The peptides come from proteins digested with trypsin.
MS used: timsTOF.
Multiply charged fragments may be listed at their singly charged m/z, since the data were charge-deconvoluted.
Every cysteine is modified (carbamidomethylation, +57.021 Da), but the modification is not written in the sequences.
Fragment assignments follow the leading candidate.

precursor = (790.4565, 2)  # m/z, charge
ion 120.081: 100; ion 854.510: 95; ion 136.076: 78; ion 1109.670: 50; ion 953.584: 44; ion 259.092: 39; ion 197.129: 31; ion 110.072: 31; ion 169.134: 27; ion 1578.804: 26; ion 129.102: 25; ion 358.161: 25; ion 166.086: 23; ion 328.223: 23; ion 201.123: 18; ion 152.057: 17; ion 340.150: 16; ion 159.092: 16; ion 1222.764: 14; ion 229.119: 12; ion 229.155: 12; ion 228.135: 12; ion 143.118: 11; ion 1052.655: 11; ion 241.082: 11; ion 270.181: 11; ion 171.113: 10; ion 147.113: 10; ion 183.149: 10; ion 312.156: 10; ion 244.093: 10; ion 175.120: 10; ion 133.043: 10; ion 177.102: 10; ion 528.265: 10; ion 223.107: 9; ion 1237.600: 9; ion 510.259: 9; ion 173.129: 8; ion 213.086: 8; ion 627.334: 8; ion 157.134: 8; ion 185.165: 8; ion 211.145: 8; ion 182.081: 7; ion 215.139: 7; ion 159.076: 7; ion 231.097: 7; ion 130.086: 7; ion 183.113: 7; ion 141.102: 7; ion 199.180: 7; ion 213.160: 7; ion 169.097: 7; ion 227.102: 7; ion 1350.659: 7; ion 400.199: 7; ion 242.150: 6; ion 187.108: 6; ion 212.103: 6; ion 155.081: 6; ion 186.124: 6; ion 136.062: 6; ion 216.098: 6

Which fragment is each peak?
175.12 y1 | 854.51 y8 | 953.58 y9 | 1052.66 y10 | 1109.67 y11 | 1222.76 y12 | 259.09 b2 | 358.16 b3 | 528.27 b5 | 627.33 b6 | 241.08 b2-H2O | 340.15 b3-H2O | 510.26 b5-H2O | 231.10 a2 | 270.18 int VLG

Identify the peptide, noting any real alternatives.
EEVLGVVPITTLGPR [99%]